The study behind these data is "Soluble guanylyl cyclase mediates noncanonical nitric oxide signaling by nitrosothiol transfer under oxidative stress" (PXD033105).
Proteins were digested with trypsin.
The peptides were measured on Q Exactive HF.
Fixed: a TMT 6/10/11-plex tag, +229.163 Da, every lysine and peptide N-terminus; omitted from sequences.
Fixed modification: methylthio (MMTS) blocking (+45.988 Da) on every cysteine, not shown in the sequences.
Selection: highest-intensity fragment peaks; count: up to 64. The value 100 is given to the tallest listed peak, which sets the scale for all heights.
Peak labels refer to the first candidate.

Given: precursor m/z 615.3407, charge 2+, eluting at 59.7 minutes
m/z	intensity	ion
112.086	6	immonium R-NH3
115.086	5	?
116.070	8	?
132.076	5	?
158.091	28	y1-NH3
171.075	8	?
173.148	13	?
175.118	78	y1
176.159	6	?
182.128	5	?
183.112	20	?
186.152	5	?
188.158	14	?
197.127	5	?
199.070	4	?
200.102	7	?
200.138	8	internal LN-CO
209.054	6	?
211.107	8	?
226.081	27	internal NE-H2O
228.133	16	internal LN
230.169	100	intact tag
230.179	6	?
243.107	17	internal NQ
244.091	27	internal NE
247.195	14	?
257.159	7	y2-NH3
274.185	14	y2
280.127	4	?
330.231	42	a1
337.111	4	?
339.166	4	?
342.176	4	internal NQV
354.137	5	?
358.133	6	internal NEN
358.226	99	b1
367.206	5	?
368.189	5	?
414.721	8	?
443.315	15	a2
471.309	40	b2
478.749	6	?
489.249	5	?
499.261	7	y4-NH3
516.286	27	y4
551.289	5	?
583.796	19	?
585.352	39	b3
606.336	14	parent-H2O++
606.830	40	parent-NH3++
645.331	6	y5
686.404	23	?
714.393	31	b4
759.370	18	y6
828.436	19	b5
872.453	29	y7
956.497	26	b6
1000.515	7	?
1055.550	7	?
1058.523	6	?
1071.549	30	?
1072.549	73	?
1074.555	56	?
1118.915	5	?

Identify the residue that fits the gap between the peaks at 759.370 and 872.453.
The interval measures 113.083 and matches leucine or isoleucine (L/I), residue mass 113.084.

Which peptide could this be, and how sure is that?
QLNENQVR 0.99

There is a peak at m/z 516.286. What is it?
The ion y4 accounts for m/z 516.286: the last 4 residues (NQVR), charge 1+.

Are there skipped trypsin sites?
The peptide contains none.